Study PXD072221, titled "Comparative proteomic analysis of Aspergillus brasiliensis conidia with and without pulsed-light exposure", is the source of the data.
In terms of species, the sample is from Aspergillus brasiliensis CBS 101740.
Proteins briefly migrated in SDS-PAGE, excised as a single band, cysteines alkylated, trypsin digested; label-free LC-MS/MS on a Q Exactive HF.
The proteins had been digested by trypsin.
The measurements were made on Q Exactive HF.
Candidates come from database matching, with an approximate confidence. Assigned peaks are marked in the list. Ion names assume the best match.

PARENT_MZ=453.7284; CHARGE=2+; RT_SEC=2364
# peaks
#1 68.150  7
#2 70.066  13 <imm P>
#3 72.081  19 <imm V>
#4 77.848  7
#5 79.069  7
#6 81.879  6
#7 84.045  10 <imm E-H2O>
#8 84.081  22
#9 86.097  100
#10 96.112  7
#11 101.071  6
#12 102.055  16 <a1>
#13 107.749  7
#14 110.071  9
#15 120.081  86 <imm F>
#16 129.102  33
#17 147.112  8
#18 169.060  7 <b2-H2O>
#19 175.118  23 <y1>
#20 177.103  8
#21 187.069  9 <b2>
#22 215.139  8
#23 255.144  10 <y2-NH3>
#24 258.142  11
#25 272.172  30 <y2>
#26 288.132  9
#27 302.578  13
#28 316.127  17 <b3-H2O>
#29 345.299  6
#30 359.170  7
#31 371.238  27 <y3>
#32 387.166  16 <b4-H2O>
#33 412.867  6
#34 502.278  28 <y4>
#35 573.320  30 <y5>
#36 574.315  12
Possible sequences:
1. EGFAMVPR - 99%
Mods: none
Error: -0.7 ppm
Explained intensity: 53%
Bond coverage: 6 of 7
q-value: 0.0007
Protein: Probable endonuclease LCL3 (ASPBRDRAFT_124683, A0A1L9ULF2)
Order taken from the database: E1-G2